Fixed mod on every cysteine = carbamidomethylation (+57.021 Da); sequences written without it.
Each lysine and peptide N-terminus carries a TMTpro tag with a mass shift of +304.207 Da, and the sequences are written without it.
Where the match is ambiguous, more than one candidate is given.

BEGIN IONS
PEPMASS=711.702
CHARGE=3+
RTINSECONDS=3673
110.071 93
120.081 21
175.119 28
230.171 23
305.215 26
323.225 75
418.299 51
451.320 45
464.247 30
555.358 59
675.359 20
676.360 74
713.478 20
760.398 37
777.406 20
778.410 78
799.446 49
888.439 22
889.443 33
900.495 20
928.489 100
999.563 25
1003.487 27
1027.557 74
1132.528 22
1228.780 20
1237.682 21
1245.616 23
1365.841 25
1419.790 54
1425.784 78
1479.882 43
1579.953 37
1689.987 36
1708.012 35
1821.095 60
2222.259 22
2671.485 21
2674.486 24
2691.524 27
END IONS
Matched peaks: 120.08 [imm. F], 175.12 [y1], 305.22 [intact tag], 675.36 [y6], 676.36 [b3], 777.41 [b4]
Assignment: QENTIIENPDAPQGFR - strong
Mods: only the fixed ones
Formula: C86[13C]7H146N24[15N]2O31
Theoretical neutral mass: 2132.0823 Da
Explained intensity: 12%
Backbone bonds with an ion: 4 of 15
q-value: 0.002
Protein: ARFGEF family member 3 (Arfgef3, A0A8I5ZMK5)
Location: 178-193
Stretches of unproven order: Q1-N3, I5-D10, A11-F15

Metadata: Taxonomy: Rattus norvegicus. Experimental condition: material: hippocampus; time: young adult (8 weeks old at start); tmt mix: ethanol gavage and water gavage rats; fraction: 11. The enzyme used for digestion was trypsin. Instrument used: Q Exactive HF.